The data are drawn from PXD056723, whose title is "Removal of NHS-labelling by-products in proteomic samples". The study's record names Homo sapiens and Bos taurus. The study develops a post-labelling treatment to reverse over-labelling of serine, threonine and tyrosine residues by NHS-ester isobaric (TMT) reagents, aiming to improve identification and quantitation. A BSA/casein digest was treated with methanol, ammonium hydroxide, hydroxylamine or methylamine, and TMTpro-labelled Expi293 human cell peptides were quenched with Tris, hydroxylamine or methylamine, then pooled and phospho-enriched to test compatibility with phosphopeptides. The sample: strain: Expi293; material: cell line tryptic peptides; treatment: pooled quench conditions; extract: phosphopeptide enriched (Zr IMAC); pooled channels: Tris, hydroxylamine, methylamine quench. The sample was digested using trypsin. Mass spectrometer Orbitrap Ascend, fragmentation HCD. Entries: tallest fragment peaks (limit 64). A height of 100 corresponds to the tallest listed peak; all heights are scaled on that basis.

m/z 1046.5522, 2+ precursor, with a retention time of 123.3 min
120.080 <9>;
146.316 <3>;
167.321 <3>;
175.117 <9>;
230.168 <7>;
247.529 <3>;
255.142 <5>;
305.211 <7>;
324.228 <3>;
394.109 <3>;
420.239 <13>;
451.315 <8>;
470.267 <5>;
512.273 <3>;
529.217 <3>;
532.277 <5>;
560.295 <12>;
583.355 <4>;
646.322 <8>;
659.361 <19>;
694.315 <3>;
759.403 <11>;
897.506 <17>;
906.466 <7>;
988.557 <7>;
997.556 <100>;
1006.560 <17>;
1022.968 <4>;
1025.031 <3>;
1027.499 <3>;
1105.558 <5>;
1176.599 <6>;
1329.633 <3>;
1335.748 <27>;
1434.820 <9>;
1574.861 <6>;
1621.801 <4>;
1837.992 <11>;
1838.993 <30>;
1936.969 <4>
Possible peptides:
1) [+304.2071]-DAS[+79.9663]VPLIDVTNLPTPR (confidence 90%)
PTMs: a TMTpro tag on the N-terminus and phosphorylation on S3
Formula: C83[13C]7H152N21[15N]2O31P
Theoretical neutral mass: 2091.0938 Da
Matched intensity: 58%
From protein: Exocyst complex component 4 (EXOC4, Q96A65)
Position in protein: 224-239
Species: Homo sapiens
Neutral mass: 2091.090 Da
Residues the ladder does not order: A2-S3, P5-D8, V9-N11, P13-P15
Marked peaks: 175.117 y_1+, 255.142 y_2-NH3+, 305.211 tag ion, 324.228 int(PLI), 420.239 b_1+, 470.267 y_4+, 560.295 b_3-H3PO4+, 583.355 y_5+, 659.361 b_4-H3PO4+, 897.506 y_8+, 997.556 precursor-H3PO4++, 1335.748 y_12+, 1434.820 y_13+, 1574.861 y_15-H3PO4+